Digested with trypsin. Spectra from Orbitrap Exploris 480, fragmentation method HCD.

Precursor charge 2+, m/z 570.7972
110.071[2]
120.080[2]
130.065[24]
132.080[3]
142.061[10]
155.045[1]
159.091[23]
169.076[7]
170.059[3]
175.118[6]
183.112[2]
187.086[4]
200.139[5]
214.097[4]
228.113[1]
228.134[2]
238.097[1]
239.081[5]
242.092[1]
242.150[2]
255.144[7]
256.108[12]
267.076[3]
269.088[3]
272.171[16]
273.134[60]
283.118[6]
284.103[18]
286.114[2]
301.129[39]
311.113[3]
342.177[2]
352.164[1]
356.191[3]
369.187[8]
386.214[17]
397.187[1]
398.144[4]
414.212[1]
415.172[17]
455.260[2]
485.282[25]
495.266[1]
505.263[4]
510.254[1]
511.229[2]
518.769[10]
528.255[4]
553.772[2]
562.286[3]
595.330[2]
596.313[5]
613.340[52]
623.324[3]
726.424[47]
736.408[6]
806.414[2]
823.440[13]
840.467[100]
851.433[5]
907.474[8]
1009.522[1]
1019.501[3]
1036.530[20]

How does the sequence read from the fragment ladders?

A neutral mass of 1139.580 Da follows from the precursor at m/z 570.7972 with charge 2+.

y series, reading in from the C-terminus, initial value water plus a proton (19.018):
y1 175.118: +156.100 = R
y2 272.171: +97.053 = P
y3 386.214: +114.043 = N
y4 485.282: +99.068 = V
y5 613.340: +128.058 = Q
y6 726.424: +113.084 = L/I
y7 840.467: +114.043 = N
From the final y ion to the whole peptide (MH+): 300.12 = a gap (could be H + Y, or N + W, in either order)

We read the b series from the N-terminus, starting from a proton (1.007):
b2 301.129: +300.122 = a gap (could be H + Y, or N + W, in either order)
b3 415.172: +114.043 = N
b4 528.255: +113.083 = L/I

Together the steps give [300.122]NLQVNPR, with each open stretch written as its mass. Any L could be I.

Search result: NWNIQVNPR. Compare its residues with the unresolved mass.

The gap of 300.122 is NW, calculated 300.122.
Peptide mass: 1139.584 Da (calculated).

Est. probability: 0.99
Marked peaks:
ion	m/z
imm. W	159.09
y1	175.12
int(NI-CO)	200.14
int(NI)	228.13
int(IQ)	242.15
y2-NH3	255.14
y2	272.17
a2	273.13
b2-H2O	283.12
b2-NH3	284.10
b2	301.13
int(QVN)	342.18
int(NIQ)	356.19
y3-NH3	369.19
y3	386.21
b3-NH3	398.14
int(WNI)	414.21
b3	415.17
int(NIQV)	455.26
y4	485.28
y8-NH3²⁺	505.26
b4-NH3	511.23
b4	528.26
p-NH3²⁺	562.29
y5-NH3	596.31
y5	613.34
y6	726.42
y7-NH3	823.44
y7	840.47
y8-NH3	1009.52